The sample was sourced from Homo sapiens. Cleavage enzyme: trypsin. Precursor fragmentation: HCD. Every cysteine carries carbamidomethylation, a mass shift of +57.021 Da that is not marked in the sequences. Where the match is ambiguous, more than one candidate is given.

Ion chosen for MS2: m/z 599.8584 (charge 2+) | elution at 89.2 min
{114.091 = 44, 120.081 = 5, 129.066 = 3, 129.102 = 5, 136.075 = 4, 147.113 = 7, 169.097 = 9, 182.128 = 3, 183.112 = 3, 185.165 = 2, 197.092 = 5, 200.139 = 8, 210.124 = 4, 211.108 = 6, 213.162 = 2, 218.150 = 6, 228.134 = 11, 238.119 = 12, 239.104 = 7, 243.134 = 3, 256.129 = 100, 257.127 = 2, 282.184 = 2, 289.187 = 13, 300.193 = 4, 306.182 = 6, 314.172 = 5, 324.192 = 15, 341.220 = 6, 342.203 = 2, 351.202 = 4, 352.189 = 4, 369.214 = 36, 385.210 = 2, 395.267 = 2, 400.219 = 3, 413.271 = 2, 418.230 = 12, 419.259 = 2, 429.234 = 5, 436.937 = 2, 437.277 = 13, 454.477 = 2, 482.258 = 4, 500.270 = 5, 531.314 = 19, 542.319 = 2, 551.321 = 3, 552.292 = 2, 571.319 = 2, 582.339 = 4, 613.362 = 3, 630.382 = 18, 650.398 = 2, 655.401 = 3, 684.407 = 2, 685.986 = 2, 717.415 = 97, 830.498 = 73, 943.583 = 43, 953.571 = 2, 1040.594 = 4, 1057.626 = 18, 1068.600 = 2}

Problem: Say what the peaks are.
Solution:
ion	m/z
y1	147.113
y2	218.150
y3	289.187
y4	418.230
y5	531.314
y6	630.382
y7	717.415
y8	830.498
y9	943.583
y10	1057.626
b2	256.129
b3	369.214
y1-H2O	129.102
y2-H2O	200.139
y4-H2O	400.219
y6-NH3	613.362
y10-NH3	1040.594
b2-H2O	238.119
b2-NH3	239.104
b3-H2O	351.202
b3-NH3	352.189
b5-H2O	551.321
a1	114.091
a2	228.134
a3	341.220
int VL-CO	185.165
int VL	213.162
int LE	243.134
int LSV-H2O	282.184
int LSV	300.193
int LEA	314.172
int VLE-H2O	324.192
int VLE	342.203
int LEAA	385.210
int SVLE	429.234

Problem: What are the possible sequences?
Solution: (ac)-VNLLSVLEAAK
Assignment confidence: high

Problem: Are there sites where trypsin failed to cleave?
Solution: None.

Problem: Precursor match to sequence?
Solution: That is an error of +4.5 ppm, since the calculated m/z is 599.8557.